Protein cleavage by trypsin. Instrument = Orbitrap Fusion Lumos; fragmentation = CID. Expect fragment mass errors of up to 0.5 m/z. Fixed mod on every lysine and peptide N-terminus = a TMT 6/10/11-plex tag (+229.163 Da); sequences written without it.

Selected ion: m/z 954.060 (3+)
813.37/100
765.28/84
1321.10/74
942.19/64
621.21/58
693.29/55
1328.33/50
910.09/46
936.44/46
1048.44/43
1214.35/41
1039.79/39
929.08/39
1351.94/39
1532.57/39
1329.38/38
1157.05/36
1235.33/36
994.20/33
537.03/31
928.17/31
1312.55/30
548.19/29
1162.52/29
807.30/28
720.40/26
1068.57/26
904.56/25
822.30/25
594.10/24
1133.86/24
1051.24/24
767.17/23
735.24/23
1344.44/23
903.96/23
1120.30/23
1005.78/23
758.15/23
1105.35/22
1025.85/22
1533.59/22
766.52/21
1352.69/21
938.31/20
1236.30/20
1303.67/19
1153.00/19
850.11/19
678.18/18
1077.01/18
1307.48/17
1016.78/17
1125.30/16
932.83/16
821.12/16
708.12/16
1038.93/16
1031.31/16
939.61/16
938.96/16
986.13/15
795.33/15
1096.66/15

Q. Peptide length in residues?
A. 31 residues.

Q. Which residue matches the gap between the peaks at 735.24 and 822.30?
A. A difference of 87.06 is observed; it matches serine (S), residue mass 87.03.

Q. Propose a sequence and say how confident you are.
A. GGGGYGGSGDGYNGFGNDGGYGGGGPGYSGG - 0.99

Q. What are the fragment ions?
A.
* 537.03 = y(6)
* 594.10 = y(7)
* 708.12 = y(9)
* 765.28 = y(10)
* 928.17 = y(11)
* 1157.05 = y(14)
* 621.21 = b(5)
* 678.18 = b(6)
* 735.24 = b(7)
* 822.30 = b(8)
* 994.20 = b(10)
* 1051.24 = b(11)
* 1214.35 = b(12)
* 795.33 = b(16)²⁺
* 910.09 = b(18)²⁺
* 938.31 = b(19)²⁺
* 1048.44 = b(21)²⁺
* 1077.01 = b(22)²⁺
* 1105.35 = b(23)²⁺
* 1133.86 = b(24)²⁺
* 1162.52 = b(25)²⁺
* 1321.10 = b(28)²⁺
* 1328.33 = y(16) or b(13)
* 1532.57 = b(15) or y(18)

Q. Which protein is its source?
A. Heterogeneous nuclear ribonucleoprotein A1 (HNRNPA1, P09651), residues 233 to 263.

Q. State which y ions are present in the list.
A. y6, y7, y9, y10, y11 and y14.

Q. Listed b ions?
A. b5, b6, b7, b8, b10, b11, b12, b16, b18, b19, b21, b22, b23, b24, b25 and b28.